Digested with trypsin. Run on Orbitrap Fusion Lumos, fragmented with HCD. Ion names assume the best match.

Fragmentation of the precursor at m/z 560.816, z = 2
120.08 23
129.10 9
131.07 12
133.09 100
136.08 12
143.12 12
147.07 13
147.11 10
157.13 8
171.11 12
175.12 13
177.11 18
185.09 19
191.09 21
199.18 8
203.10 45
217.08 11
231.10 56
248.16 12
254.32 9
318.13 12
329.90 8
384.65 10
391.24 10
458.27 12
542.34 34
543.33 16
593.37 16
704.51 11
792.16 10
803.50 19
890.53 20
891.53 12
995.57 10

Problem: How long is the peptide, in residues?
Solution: It has 10 residues.

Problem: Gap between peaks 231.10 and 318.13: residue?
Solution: The step is 87.03; serine (S) has residue mass 87.03 and matches it.

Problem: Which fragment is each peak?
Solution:
120.08 imm F
129.10 y1-18
147.11 y1
203.10 a2
231.10 b2
248.16 y2
318.13 b3
593.37 y5
803.50 y7
890.53 y8

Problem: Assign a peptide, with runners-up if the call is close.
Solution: TESPIVFVTK
Estimated confidence: almost certain, 99%